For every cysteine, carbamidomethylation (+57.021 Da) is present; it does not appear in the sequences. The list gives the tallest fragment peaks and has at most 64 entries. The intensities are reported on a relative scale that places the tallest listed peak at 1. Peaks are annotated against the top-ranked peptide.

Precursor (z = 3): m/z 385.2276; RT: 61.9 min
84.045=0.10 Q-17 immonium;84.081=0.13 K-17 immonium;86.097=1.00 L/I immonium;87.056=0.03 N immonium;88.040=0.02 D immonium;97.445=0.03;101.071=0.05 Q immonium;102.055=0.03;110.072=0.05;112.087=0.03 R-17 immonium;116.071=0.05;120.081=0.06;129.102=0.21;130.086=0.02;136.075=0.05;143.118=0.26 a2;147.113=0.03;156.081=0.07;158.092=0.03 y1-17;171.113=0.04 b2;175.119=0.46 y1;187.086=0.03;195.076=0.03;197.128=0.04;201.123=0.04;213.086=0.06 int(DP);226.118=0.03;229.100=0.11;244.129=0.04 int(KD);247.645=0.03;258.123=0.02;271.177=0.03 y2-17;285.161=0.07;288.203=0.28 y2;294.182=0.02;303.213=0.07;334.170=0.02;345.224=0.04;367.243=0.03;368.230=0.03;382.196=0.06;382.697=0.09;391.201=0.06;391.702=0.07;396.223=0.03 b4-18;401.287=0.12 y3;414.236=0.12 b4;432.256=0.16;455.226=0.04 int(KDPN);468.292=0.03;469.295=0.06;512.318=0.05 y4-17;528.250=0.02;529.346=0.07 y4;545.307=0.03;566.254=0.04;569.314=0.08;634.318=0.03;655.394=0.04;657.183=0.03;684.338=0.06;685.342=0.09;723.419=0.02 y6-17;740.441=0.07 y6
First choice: GLKDPNQLIR
Confidence: 99%
Chemical formula: C50H88N16O15
Mass error: -0.5 ppm
Share of listed intensity explained: 59%
Bonds covered: 6 of 9
Taxon: Mus musculus
Neutral mass: 1152.661 Da
Residues the ladder does not order: G1-L2, K3-D4, P5-N6

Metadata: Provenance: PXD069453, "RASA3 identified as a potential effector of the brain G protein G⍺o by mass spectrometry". Sample source (organism): Mus musculus. Proteins were subjected to digestion with trypsin. Instrument used: Q Exactive Plus. Fragmentation used: HCD.